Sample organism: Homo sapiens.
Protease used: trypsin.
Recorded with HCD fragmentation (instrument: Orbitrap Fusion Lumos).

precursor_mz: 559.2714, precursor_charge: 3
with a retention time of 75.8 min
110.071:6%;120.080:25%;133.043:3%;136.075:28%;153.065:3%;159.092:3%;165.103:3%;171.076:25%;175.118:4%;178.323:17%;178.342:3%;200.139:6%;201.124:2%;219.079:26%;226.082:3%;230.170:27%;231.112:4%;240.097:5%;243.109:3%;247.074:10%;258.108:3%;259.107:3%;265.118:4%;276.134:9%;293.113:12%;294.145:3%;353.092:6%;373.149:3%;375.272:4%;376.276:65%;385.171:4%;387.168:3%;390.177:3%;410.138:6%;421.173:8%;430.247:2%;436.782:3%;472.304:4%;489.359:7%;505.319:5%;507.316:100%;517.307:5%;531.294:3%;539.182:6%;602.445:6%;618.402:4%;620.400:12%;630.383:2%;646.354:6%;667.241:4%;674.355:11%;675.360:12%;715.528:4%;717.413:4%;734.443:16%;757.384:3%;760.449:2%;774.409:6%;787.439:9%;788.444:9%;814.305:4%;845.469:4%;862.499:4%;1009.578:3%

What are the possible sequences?
#1 DMYEQFQNIMK[TMT6plex] [0.99]

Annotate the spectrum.
120.080 imm(F); 136.075 imm(Y); 219.079 a2; 230.170 whole tag; 240.097 internal EQ-H2O; 243.109 internal QN; 247.074 b2; 258.108 internal EQ; 265.118 internal YE-CO; 276.134 internal QF; 293.113 internal YE; 376.276 y1; 390.177 internal FQN; 410.138 b3; 421.173 internal YEQ; 507.316 y2; 539.182 b4; 620.400 y3; 667.241 b5; 717.413 y4-NH3; 734.443 y4; 814.305 b6; 845.469 y5-NH3; 862.499 y5; 1009.578 y6

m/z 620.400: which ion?
The peak at m/z 620.400 is y3: the last 3 residues (IMK), charge 1+.